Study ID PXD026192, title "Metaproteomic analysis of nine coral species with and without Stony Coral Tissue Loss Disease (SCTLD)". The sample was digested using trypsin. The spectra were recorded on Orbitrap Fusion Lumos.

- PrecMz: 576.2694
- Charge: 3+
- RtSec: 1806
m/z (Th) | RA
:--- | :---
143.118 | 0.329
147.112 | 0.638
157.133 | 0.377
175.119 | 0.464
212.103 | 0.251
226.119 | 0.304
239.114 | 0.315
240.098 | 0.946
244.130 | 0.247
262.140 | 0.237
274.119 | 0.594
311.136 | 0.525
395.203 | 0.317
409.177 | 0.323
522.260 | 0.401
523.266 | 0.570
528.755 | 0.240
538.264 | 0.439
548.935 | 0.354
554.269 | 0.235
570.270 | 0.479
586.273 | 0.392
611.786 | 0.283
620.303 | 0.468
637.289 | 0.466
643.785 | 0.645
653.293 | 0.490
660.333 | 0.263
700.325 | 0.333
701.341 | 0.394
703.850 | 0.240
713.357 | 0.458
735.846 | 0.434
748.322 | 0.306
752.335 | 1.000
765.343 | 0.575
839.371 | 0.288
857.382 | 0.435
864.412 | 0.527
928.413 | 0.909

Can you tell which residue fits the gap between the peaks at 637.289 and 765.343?
Spacing 128.054 -> glutamine (Q), residue mass 128.059.

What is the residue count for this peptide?
Number of residues: 14.

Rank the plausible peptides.
QQALDDKYQDLM[+15.9949]DK
Conf.: 0.99

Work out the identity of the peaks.
147.112 is y1+; 239.114 is b2-H2O+; 240.098 is b2-NH3+; 244.130 is y2-H2O+; 262.140 is y2+; 311.136 is b3-NH3+; 409.177 is y3+; 522.260 is y4+; 528.755 is y8++; 538.264 is b5-H2O+; 554.269 is y9-CH4SO++; 570.270 is precursor-H2O+++; 586.273 is y9++; 611.786 is y10-CH4SO++; 637.289 is y5+; 643.785 is y10++; 653.293 is b6-H2O+; 700.325 is y11++; 703.850 is y12-CH4SO++; 735.846 is y12++; 748.322 is y6-NH3+; 765.343 is y6+; 864.412 is y7-CH4SO+; 928.413 is y7+

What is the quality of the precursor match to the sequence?
m/z calculated: 576.2699. Resulting error: -0.9 ppm.

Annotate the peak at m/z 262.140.
The ion y2+ accounts for m/z 262.140: the last 2 residues (DK), charge 1+.

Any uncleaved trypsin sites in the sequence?
Missed cleavage count: 1; located after K7.